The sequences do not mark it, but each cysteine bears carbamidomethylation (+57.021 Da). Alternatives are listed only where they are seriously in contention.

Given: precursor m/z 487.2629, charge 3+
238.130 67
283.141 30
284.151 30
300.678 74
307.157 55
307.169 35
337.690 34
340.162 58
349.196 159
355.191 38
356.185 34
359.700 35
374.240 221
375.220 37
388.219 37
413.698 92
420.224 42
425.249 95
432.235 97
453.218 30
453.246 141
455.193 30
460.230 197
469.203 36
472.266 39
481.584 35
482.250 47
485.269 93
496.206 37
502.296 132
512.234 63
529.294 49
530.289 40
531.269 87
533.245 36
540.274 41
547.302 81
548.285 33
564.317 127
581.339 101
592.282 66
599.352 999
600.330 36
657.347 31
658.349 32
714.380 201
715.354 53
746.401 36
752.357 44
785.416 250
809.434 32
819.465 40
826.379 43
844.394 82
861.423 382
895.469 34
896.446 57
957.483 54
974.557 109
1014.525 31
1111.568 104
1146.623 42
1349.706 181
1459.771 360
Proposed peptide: HT(-h2o)KPTQADPQGGIK
Assignment confidence: 0.80
Labelled peaks: 374.240 y4, 502.296 y5, 599.352 y6, 714.380 y7, 785.416 y8, 1014.525 y10, 1111.568 y11, 349.196 b3, 547.302 b5, 746.401 b7, 861.423 b8, 485.269 y5-NH3, 895.469 y9-H2O, 896.446 y9-NH3, 529.294 b5-H2O, 657.347 b6-H2O, 844.394 b8-NH3, 592.282 b12-NH3++, 481.584 prec-NH3+++, 1459.771 prec, 283.141 PQG internal, 340.162 PQGG internal, 453.246 PQGGI internal

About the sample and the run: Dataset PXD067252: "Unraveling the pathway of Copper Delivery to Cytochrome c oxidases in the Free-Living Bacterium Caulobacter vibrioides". organism=Caulobacter vibrioides NA1000. Sample conditions: strain: NA1000; material: whole cells. Protein cleavage by trypsin. Instrument used: timsTOF Pro.